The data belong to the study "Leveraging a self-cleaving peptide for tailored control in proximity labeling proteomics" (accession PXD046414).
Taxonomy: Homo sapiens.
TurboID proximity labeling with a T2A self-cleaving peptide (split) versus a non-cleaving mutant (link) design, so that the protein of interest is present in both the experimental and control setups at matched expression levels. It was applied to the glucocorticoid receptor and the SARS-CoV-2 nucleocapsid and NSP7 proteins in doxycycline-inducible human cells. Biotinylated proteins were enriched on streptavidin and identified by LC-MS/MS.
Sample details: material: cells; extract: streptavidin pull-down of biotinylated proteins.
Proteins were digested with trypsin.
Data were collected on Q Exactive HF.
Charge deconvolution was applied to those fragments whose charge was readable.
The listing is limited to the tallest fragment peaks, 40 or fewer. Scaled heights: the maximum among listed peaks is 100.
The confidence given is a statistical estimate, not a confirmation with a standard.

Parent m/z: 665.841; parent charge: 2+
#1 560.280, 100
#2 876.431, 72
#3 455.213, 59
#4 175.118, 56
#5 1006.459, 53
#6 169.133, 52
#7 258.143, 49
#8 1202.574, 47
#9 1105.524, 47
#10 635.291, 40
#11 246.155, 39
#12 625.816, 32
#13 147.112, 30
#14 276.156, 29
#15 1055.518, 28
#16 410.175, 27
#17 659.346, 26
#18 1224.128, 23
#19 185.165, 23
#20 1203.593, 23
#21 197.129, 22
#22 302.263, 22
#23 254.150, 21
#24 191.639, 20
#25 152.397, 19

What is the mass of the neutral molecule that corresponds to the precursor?
The expression (m/z − 1.00728) × 2 evaluates to 1329.667 Da.

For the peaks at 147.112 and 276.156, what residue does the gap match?
For a gap of 129.044, the match is glutamate (E), with residue mass 129.043.

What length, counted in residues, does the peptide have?
The peptide is 11 residues long.

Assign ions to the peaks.
y1 147.112 | y2 276.156 | y5 635.291 | y8 1006.459 | y9 1105.524 | y10 1202.574 | b9 1055.518 | y2-H2O 258.143 | internal PVEE 455.213

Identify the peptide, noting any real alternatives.
KPVEELTEEEK
ID confidence: secure
Close rivals: -

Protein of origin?
Small ribosomal subunit protein uS7m (MRPS7, Q9Y2R9), residues 53 to 63.

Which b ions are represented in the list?
b9.

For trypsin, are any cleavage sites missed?
No.